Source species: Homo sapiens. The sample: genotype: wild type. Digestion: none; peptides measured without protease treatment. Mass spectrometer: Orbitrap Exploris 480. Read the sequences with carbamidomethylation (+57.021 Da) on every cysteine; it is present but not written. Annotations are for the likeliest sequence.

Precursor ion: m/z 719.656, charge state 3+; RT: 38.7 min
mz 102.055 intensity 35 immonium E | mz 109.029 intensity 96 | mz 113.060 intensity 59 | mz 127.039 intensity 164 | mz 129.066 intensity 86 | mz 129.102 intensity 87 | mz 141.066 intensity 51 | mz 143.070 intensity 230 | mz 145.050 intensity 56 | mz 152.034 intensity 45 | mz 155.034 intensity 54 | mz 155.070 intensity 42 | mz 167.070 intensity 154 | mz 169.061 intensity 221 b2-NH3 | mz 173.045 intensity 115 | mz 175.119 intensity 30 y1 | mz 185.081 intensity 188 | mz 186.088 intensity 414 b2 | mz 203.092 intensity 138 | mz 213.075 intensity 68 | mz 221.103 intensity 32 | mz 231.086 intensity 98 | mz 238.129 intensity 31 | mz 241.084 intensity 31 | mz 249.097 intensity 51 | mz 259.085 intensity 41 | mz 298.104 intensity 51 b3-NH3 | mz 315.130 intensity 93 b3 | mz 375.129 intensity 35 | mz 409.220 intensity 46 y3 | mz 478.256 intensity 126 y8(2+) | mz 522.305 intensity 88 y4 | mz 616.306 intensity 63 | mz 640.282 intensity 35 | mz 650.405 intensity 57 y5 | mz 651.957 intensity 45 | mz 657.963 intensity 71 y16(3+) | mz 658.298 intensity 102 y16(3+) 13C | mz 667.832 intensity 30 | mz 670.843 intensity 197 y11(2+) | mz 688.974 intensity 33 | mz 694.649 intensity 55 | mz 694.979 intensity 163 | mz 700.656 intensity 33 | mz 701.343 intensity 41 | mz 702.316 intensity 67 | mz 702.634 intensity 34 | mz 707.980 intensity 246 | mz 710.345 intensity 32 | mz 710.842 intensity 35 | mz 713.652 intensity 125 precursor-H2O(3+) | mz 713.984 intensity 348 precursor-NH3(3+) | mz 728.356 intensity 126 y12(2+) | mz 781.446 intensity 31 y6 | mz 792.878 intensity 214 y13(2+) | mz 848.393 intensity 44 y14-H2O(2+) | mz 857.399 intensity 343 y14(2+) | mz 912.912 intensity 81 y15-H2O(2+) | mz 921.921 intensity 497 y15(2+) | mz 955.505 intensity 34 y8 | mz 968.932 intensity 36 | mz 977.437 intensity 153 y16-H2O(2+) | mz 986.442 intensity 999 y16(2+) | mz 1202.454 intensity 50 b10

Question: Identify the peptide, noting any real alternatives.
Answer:
  GQEEEEDNRDSSMKLSFR, secure, 99%